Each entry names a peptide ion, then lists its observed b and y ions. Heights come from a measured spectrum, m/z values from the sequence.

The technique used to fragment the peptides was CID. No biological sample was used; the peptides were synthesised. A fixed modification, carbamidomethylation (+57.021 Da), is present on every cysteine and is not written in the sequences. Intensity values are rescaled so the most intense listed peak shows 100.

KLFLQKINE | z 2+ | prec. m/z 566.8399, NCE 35
242.186;17 b2
262.103;29 y2
372.716;10 y6^2+
375.187;6 y3
389.255;20 b3
436.292;6 b7^2+
446.250;2 y7^2+
493.313;26 b8^2+
502.339;73 b4
503.282;47 y4
630.397;39 b5
631.341;41 y5
744.425;54 y6
758.492;25 b6
871.576;50 b7
891.493;100 y7
985.619;4 b8
1004.578;58 y8

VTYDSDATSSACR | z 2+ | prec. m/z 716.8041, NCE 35
335.150;14 y2
406.187;19 y3
479.214;15 b4
493.219;46 y4
535.214;1 y10^2+
566.246;8 b5
580.251;79 y5
616.746;100 y11^2+
667.270;22 y12^2+
681.273;92 b6
752.310;58 b7
853.357;16 b8
867.362;41 y8
940.389;7 b9
954.395;53 y9
1027.422;4 b10
1069.422;41 y10
1098.459;4 b11
1232.485;37 y11
1258.489;5 b12
1333.532;2 y12

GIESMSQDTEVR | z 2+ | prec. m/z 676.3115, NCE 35
274.187;15 y2
300.155;4 b3
387.187;6 b4
403.230;13 y3
417.701;2 y7^2+
483.221;10 y8^2+
504.278;15 y4
518.228;17 b5
526.737;1 y9^2+
591.259;25 y10^2+
605.260;13 b6
619.305;30 y5
647.801;2 y11^2+
733.319;9 b7
747.363;23 y6
834.395;100 y7
848.345;9 b8
949.393;9 b9
965.436;16 y8
1052.468;35 y9
1078.436;12 b10
1177.504;17 b11
1181.510;7 y10

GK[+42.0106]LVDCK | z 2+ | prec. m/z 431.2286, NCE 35
147.113;3 y1
228.134;45 b2
261.123;1 y4^2+
307.143;28 y2
317.665;4 y5^2+
341.218;46 b3
402.718;7 y6^2+
422.170;100 y3
440.287;9 b4
521.239;53 y4
555.314;21 b5
634.323;93 y5
715.344;5 b6

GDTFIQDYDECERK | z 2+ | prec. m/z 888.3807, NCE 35
274.103;2 b3
303.214;6 y2
421.172;7 b4
432.257;1 y3
500.214;2 y7^2+
534.256;14 b5
557.727;1 y8^2+
592.287;16 y4
621.756;5 y9^2+
662.314;5 b6
678.298;19 y10^2+
721.330;48 y5
751.833;14 y11^2+
777.341;12 b7
802.357;100 y12^2+
815.328;2 b13^2+
836.357;20 y6
859.870;4 y13^2+
940.405;6 b8
999.420;64 y7
1055.432;13 b9
1114.447;56 y8
1184.474;3 b10
1242.505;45 y9
1355.590;18 y10
1473.547;3 b12
1502.658;2 y11
1629.649;4 b13

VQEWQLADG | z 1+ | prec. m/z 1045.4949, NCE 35
357.177;2 b3
503.246;7 y5
543.256;7 b4
671.315;19 b5
689.325;9 y6
784.399;65 b6
818.368;6 y7
855.436;96 b7
970.463;100 b8

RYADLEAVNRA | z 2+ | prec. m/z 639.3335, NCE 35
246.156;2 y2
310.164;1 b5^2+
320.172;2 b2
330.177;7 y6^2+
360.199;3 y3
374.685;1 b6^2+
386.719;3 y7^2+
391.209;5 b3
410.203;3 b7^2+
444.233;2 y8^2+
459.267;11 y4
459.738;6 b8^2+
479.751;2 y9^2+
506.236;100 b4
516.759;7 b9^2+
530.305;38 y5
561.283;6 y10^2+
594.810;30 b10^2+
619.320;12 b5
659.347;12 y6
748.362;28 b6
772.431;99 y7
819.400;14 b7
887.458;7 y8
918.468;17 b8
958.495;7 y9
1032.511;6 b9
1121.559;12 y10

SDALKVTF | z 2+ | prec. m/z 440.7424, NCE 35
166.086;74 y1
203.066;52 b2
247.652;5 y4^2+
258.145;2 b5^2+
267.134;20 y2
274.103;32 b3
339.713;10 y6^2+
358.203;3 b7^2+
366.202;9 y3
387.187;24 b4
397.226;3 y7^2+
494.297;61 y4
515.282;6 b5
607.381;44 y5
614.351;16 b6
678.419;100 y6
715.398;60 b7
793.445;2 y7

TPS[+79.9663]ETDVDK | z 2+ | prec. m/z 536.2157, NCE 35
199.108;22 b2
262.140;11 y2
361.208;27 y3
366.106;1 b3
437.165;18 y7^2+
476.235;11 y4
485.692;100 y8^2+
495.149;5 b4
577.283;13 y5
596.196;1 b5
706.325;9 y6
711.223;17 b6
810.292;4 b7
873.324;19 y7
925.319;10 b8
970.377;1 y8

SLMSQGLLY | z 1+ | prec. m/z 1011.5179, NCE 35
419.196;2 b4
547.254;5 b5
593.329;6 y5
604.276;4 b6
680.361;12 y6
717.360;39 b7
811.402;9 y7
830.444;100 b8

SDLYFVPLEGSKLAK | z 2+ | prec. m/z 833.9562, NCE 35
316.150;4 b3
471.785;3 y9^2+
479.214;3 b4
521.319;2 y10^2+
594.853;4 y11^2+
603.382;7 y6
626.282;12 b5
676.385;7 y12^2+
725.350;14 b6
732.425;15 y7
760.903;9 b14^2+
790.440;2 y14^2+
822.403;1 b7
845.509;2 y8
935.487;2 b8
942.562;100 y9
1041.630;25 y10
1064.530;2 b9
1188.699;18 y11
1351.762;3 y12
1520.800;1 b14